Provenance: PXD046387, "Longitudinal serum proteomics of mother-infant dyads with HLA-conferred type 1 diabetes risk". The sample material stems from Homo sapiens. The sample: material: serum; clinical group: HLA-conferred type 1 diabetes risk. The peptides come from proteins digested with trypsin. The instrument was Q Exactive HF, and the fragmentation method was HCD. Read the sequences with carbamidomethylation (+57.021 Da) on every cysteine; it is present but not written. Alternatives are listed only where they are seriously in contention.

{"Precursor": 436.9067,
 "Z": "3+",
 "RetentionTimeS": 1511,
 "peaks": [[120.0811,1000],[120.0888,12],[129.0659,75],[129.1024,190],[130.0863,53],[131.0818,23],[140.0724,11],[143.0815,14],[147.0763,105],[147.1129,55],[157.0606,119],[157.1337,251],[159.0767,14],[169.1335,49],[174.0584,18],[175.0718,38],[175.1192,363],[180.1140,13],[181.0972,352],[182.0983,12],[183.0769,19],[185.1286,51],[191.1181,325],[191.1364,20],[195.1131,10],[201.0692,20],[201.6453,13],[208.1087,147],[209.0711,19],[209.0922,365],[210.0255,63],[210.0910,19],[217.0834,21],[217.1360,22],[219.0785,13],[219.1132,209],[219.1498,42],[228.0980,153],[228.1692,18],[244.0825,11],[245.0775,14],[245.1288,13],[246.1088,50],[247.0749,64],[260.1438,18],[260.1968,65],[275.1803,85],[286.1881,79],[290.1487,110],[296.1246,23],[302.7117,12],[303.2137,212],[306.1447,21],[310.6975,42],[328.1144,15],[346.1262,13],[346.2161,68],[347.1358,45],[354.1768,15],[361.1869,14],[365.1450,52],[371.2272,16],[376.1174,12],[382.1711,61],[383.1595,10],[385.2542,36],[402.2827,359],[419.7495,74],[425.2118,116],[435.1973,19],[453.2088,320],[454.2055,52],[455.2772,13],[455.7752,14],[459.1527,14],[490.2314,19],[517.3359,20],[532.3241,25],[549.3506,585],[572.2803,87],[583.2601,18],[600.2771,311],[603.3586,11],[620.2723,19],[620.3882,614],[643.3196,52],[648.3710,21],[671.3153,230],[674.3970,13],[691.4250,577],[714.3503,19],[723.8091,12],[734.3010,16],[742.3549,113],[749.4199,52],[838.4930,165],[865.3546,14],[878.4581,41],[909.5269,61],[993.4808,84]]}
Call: QPSSAFAAFVKR
Assignment confidence: almost certain
Modified residues: none | Calculated mass: 1307.6986 Da | Precursor error: -0.3 ppm | Share of listed intensity explained: 75% | Bond coverage: 8 of 11 | Residues the ladder does not order: Q1-S4
Fragment assignments: 120.0811 is Imm-F, 131.0818 is internal SA-CO, 143.0815 is internal AA, 147.0763 is internal SS-CO, 157.0606 is internal SS-H2O, 159.0767 is internal SA, 175.0718 is internal SS, 175.1192 is y1, 191.1181 is internal AF-CO, 201.6453 is y3²⁺, 208.1087 is b2-H2O, 209.0922 is b2-NH3, 219.1132 is internal AF, 228.0980 is internal SSA-H2O, 228.1692 is internal VK, 246.1088 is internal SSA, 275.1803 is y4²⁺, 286.1881 is y2-NH3, 290.1487 is internal AFA, 296.1246 is b3-NH3, 303.2137 is y2, 306.1447 is internal SAF, 310.6975 is y5²⁺, 346.2161 is y6²⁺, 361.1869 is internal AFAA, 382.1711 is b4-H2O, 383.1595 is b4-NH3, 385.2542 is y3-NH3, 402.2827 is y3, 419.7495 is y7²⁺, 453.2088 is b5-H2O, 490.2314 is internal PSSAF, 532.3241 is y4-NH3, 549.3506 is y4, 600.2771 is b6-H2O, 603.3586 is y5-NH3, 620.3882 is y5, 671.3153 is b7-H2O, 674.3970 is y6-NH3, 691.4250 is y6, 742.3549 is b8-H2O, 838.4930 is y7, 909.5269 is y8